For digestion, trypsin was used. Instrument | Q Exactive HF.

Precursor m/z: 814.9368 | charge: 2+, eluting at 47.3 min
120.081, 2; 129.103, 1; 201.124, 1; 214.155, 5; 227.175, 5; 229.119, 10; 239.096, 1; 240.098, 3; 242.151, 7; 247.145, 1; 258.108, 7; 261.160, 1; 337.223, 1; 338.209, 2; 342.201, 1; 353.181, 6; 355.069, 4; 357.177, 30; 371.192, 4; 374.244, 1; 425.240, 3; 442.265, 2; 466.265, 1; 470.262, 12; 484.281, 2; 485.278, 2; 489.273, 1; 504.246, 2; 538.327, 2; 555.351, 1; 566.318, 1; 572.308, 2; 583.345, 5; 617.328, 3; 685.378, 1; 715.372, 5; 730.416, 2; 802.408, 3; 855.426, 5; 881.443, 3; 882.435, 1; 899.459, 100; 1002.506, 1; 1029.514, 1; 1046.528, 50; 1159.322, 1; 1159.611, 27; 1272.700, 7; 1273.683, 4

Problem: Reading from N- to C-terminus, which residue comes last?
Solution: It is arginine (R).

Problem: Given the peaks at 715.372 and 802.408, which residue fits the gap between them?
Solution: Peak-to-peak difference 87.036; matches serine (S), residue mass 87.032.

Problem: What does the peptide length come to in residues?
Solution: The peptide is 15 residues long.

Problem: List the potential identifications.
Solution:
* VEQILFPSPSTGTPR, probability 0.99

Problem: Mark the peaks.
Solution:
mz,ion
120.081,Imm-F
201.124,a2+
214.155,int QI-CO
227.175,int IL
229.119,b2+
240.098,int EQ-H2O
242.151,int QI
258.108,int EQ
261.160,int LF
353.181,int EQI-H2O
357.177,b3+
371.192,int EQI
374.244,int ILF
442.265,a4+
470.262,b4+
484.281,int EQIL
555.351,a5+
566.318,b5-NH3+
583.345,b5+
715.372,y7+
730.416,b6+
802.408,y8+
881.443,y9-H2O+
882.435,y9-NH3+
899.459,y9+
1046.528,y10+
1159.611,y11+
1272.700,y12+

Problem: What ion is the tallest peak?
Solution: m/z 899.459 is y9+: the last 9 residues (PSPSTGTPR), charge 1+.

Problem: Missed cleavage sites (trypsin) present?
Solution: Missed cleavages: none.

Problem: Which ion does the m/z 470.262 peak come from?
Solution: m/z 470.262, ion b4+, the first 4 residues (VEQI), charge 1+.